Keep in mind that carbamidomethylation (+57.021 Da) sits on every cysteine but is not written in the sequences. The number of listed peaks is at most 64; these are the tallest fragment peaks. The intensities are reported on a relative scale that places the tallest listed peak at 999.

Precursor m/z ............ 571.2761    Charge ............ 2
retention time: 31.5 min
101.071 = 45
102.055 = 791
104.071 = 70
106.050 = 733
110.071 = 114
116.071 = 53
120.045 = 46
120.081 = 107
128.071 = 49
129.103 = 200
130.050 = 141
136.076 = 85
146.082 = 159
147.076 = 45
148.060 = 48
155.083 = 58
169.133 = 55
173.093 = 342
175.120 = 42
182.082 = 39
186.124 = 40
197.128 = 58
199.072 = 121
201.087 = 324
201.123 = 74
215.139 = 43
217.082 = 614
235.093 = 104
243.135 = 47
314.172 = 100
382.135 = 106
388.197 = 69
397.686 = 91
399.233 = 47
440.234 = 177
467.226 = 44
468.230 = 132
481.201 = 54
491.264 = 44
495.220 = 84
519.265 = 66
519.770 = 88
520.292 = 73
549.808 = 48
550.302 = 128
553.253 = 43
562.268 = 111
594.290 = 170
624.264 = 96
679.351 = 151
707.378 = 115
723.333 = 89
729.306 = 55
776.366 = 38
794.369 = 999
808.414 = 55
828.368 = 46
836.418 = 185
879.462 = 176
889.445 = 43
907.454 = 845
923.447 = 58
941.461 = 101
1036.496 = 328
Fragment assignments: y1 +S at 106.050, y2 +E at 235.093, y6 at 729.306, y7 +V at 828.368, y8 +L at 941.461, b2 +AE at 201.087, b3 +L at 314.172, b5 +VH at 550.302, b7 +ED at 794.369, b7²⁺ at 397.686, b8 +I at 907.454, b9 +E at 1036.496, y2-H2O at 217.082, y8-H2O at 923.447, b7-H2O at 776.366, b8-H2O at 889.445, a2 at 173.093, a8 at 879.462, precursor-H2O²⁺ at 562.268, int EL-CO at 215.139, int EL at 243.135, int HED at 382.135, int VHED at 481.201, int HEDI at 495.220, imm E at 102.055, imm H at 110.071
Match: AELVHEDIES
How sure: 99%
PTMs: none
Formula: C48H76N12O20
Calculated monoisotopic mass: 1140.5299 Da
Precursor error: +6.8 ppm
Intensity explained: 67%
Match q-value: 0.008
Precursor neutral mass: 1140.538 Da
Residues whose order the peaks leave open: A1-E2, E6-D7

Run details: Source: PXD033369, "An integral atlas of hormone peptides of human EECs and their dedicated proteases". The sample is from Homo sapiens. The sample: genotype: wild type. The peptides were not produced by a protease digestion step. Analysis was carried out on Orbitrap Exploris 480.